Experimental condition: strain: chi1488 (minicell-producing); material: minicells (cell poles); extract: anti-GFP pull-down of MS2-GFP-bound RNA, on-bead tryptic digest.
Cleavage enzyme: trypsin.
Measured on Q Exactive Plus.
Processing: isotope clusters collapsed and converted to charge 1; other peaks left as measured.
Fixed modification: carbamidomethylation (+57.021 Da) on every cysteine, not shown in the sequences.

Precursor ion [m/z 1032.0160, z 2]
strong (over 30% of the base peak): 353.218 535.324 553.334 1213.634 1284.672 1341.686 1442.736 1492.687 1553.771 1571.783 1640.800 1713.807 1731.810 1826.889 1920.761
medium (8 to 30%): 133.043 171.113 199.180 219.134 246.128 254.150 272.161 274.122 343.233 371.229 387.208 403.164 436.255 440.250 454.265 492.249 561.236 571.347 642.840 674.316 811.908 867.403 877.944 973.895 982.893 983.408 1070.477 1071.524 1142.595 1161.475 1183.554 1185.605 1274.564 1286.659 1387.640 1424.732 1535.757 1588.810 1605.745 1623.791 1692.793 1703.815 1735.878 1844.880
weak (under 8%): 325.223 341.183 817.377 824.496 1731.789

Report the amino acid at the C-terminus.
Serine, written S.

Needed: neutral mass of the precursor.
Applying (m/z − 1.00728) × 2 yields 2062.017 Da.

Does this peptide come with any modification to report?
No, nothing to report.

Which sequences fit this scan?
VATVSLPRSCAAAGTECLIS 99%

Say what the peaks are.
219.134 (y2), 492.249 (y4), 1492.687 (y14), 1692.793 (y16), 171.113 (b2), 272.161 (b3), 371.229 (b4), 571.347 (b6), 824.496 (b8), 1142.595 (b11), 1213.634 (b12), 1284.672 (b13), 642.840 (b13^2), 1341.686 (b14), 1442.736 (b15), 1571.783 (b16), 1731.810 (b17), 1844.880 (b18), 254.150 (b3-H2O), 353.218 (b4-H2O), 440.250 (b5-H2O), 553.334 (b6-H2O), 1424.732 (b15-H2O), 1553.771 (b16-H2O), 1713.807 (b17-H2O), 1826.889 (b18-H2O), 343.233 (a4), 1703.815 (a17), 246.128 (int CL-CO), 274.122 (int CL), 387.208 (int CLI), 403.164 (int ECL), 133.043 (imm. C(cam))

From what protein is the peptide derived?
Trypsin (P00761, Sus scrofa), residues 108 to 127.